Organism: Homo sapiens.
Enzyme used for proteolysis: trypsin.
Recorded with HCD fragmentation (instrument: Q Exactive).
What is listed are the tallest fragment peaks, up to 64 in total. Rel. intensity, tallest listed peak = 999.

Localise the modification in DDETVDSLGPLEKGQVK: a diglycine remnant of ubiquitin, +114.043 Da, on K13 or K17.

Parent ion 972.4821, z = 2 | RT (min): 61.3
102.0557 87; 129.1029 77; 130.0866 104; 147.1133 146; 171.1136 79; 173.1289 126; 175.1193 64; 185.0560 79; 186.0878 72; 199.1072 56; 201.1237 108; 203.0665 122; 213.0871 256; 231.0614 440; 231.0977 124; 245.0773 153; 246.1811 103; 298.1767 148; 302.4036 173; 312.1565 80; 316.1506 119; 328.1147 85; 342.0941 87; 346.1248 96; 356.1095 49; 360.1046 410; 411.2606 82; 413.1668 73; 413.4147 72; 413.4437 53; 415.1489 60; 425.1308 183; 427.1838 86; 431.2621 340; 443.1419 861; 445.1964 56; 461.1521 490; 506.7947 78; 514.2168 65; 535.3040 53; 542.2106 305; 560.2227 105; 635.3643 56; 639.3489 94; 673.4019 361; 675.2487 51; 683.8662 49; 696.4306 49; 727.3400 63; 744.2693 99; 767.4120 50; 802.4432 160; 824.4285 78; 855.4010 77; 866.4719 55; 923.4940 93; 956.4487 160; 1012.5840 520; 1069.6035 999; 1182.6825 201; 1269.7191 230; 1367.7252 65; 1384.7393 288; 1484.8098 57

The peptide is DDETVDSLGPLEK(gg)GQVK; the site is K13. The ion evidence from y1 at 147.1133, y2 at 246.1811 and y4 at 431.2621 matches a modified K13 and not a modification on K17.

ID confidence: 99%
Annotation:
y1	147.1133
y2	246.1811
y4	431.2621
y5	673.4019
y6	802.4432
y8	1012.5840
y8++	506.7947
y9	1069.6035
y9++	535.3040
y10	1182.6825
y11	1269.7191
y11++	635.3643
y12	1384.7393
b2	231.0614
b3	360.1046
b4	461.1521
b5	560.2227
b6	675.2487
y1-H2O	129.1029
y1-NH3	130.0866
y12-NH3	1367.7252
y12-H2O++	683.8662
b3-H2O	342.0941
b4-H2O	443.1419
b5-H2O	542.2106
b7-H2O	744.2693
a2	203.0665
int(LG)	171.1136
int(TV-CO)	173.1289
int(GQ)	186.0878
int(TV)	201.1237
int(ET-H2O)	213.0871
int(ET)	231.0977
int(DE)	245.0773
int(TVD)	316.1506
int(DET-H2O)	328.1147
int(DET)	346.1248
int(DETV)	445.1964
int(PLEK(gg)G)	639.3489
int(PLEK(gg)GQ)	767.4120
imm(E)	102.0557